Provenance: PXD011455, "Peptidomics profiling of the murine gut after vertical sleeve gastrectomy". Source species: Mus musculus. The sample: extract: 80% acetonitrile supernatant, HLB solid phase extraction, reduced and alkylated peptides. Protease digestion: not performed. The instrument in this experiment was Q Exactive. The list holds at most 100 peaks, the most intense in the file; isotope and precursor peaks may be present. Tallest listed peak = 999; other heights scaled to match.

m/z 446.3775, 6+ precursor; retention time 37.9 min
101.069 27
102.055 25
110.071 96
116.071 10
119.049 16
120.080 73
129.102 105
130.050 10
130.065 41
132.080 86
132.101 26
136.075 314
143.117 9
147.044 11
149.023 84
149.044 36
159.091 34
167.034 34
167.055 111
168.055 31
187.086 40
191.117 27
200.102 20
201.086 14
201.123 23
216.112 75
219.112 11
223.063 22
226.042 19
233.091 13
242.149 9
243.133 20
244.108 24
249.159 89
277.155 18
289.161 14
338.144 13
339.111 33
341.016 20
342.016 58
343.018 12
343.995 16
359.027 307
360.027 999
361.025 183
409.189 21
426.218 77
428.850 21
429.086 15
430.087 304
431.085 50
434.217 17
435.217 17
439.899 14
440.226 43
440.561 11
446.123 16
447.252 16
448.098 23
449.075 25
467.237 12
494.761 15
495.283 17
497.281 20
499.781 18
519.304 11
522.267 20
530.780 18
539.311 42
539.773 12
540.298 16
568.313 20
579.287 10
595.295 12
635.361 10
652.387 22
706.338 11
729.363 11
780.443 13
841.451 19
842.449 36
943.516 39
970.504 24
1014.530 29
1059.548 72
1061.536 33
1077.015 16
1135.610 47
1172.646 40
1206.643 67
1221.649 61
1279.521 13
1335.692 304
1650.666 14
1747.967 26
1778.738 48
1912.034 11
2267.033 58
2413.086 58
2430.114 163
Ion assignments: 289.161 = y2+ +RN, 426.218 = y3+ +H, 539.311 = y4+ +I, 652.387 = y5+ +I, 780.443 = y6+ +Q, 943.516 = y7+ +Y, 1014.530 = y8+ +A, 1077.015 = y17++, 2267.033 = y18+ +N, 2430.114 = y19+ +Y, 244.108 = b2+ +GW, 409.189 = y3-NH3+, 522.267 = y4-NH3+, 635.361 = y5-NH3+, 2413.086 = y19-NH3+, 216.112 = a2+, 101.069 = imm(Q), 110.071 = imm(H), 136.075 = imm(Y), 159.091 = imm(W)
Rank 1: GWYNYRHQADAC[Carbamidomethyl]HAYQIIHRN
Match probability: 0.99
Modifications: carbamidomethylation on C12 | Calculated monoisotopic mass: 2672.2204 Da | Precursor mass error: +0.4 ppm | Intensity explained: 21% | Cleavages seen: 10 of 20 | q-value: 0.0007 | Observed mass: 2672.221 Da | Residues whose order the peaks leave open: G1-W2, Y5-H13, R20-N21